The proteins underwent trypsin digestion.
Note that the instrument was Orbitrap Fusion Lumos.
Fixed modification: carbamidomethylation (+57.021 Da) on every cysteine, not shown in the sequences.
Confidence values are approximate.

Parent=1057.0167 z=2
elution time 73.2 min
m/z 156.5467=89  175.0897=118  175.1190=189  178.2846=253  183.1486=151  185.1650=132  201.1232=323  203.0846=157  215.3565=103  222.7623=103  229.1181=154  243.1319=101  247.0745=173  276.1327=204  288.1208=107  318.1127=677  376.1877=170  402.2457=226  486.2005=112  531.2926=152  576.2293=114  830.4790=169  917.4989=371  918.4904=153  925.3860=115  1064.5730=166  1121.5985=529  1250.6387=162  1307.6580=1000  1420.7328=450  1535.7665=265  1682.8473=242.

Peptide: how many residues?
Number of residues: 20.

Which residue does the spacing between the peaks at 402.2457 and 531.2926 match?
It works out to 129.0469, which fits glutamate (E) (residue mass 129.0426).

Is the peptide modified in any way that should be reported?
Modifications to report: none.

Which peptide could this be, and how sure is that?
{"AMDLFDLGEGFSSLVEGVAR": "secure, 99%"}

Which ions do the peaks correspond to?
- a2, 175.0897
- y1, 175.1190
- internal SL, 201.1232
- b2, 203.0846
- internal DL, 229.1181
- internal MD, 247.0745
- b3, 318.1127
- internal DLF, 376.1877
- y4, 402.2457
- y5, 531.2926
- y8, 830.4790
- y9, 917.4989
- y10, 1064.5730
- y11, 1121.5985
- y12, 1250.6387
- y13, 1307.6580
- y14, 1420.7328
- y15, 1535.7665
- y16, 1682.8473

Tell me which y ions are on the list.
y1, y4, y5, y8, y9, y10, y11, y12, y13, y14, y15 and y16.

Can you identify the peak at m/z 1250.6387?
Peak at m/z 1250.6387, assigned y12: the last 12 residues (EGFSSLVEGVAR), charge 1+.

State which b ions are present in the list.
b2 and b3.

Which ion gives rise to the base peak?
The annotation at m/z 1307.6580 is y13, which stands for the last 13 residues (GEGFSSLVEGVAR), charge 1+.